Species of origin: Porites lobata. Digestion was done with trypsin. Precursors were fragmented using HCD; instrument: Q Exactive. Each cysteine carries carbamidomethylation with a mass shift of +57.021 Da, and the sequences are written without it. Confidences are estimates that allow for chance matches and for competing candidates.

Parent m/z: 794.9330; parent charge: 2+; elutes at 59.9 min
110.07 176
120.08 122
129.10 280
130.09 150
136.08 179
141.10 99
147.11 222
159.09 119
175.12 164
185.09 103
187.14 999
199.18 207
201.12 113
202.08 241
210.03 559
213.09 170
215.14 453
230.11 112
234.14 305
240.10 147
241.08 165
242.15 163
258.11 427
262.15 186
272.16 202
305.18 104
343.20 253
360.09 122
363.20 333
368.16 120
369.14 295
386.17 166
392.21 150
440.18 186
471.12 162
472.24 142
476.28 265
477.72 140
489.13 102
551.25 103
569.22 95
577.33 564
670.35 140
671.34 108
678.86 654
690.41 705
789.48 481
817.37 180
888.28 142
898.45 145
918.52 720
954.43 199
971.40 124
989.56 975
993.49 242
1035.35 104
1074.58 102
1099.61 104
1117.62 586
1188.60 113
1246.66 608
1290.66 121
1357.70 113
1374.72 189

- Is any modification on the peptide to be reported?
  No, nothing to report.

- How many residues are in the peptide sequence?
  Its length is 14 residues.

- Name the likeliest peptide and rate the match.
  TLQEQAEVLTLTSR - 0.99

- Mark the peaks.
  175.12 y(1)+; 262.15 y(2)+; 363.20 y(3)+; 476.28 y(4)+; 577.33 y(5)+; 690.41 y(6)+; 789.48 y(7)+; 918.52 y(8)+; 989.56 y(9)+; 1117.62 y(10)+; 1246.66 y(11)+; 1374.72 y(12)+; 215.14 b(2)+; 343.20 b(3)+; 472.24 b(4)+; 671.34 b(6)+; 1099.61 y(10)-H2O+; 1357.70 y(12)-NH3+; 678.86 y(12)-H2O++; 187.14 a(2)+; 230.11 int QE-CO; 240.10 int QE-H2O; 242.15 int LQ; 258.11 int QE; 368.16 int QEQ-H2O; 386.17 int QEQ